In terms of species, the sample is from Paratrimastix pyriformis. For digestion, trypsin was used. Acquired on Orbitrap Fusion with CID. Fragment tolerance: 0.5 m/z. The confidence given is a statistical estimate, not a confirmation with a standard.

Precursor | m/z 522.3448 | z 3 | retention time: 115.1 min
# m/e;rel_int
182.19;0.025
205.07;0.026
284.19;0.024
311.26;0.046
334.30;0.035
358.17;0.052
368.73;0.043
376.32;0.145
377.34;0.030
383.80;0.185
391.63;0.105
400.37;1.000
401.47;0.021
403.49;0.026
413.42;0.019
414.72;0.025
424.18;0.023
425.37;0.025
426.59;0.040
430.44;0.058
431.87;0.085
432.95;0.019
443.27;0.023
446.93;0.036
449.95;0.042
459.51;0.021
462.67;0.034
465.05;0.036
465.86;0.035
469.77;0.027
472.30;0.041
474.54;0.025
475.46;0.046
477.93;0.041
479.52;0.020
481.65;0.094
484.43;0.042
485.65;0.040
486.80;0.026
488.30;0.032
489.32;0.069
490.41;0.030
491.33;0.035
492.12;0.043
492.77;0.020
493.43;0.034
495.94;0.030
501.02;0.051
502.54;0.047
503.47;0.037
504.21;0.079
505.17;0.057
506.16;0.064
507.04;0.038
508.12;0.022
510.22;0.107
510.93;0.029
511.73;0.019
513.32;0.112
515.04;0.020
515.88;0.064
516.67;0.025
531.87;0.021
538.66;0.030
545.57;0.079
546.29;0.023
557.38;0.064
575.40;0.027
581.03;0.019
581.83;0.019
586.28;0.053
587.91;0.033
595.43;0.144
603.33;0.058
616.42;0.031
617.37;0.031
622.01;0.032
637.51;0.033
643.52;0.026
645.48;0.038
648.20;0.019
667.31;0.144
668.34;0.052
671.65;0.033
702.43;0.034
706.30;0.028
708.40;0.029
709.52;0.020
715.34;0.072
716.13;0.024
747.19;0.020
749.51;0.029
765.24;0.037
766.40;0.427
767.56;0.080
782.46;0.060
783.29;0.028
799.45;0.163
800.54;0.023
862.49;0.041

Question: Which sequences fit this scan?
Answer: {"(+229.16)-AVPAVVPVNLK(+229.16)": "secure, 99%"}

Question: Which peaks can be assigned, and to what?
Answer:
mz,ion
376.32,y1
377.34,y1 M+1
383.80,b6++
400.37,y5++
481.65,b8++
489.32,y2
490.41,y2 M+1
595.43,b10++
603.33,y3
667.31,b5
668.34,b5 M+1
702.43,y4
766.40,b6
767.56,b6 M+1
799.45,y5
800.54,y5 M+1

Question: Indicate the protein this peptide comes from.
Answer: Narbonolide/10-deoxymethynolide synthase PikA1 (PAPYR_8948, A0ABQ8U9J5), residues 8313 to 8323.

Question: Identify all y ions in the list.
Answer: y1, y2, y3, y4 and y5.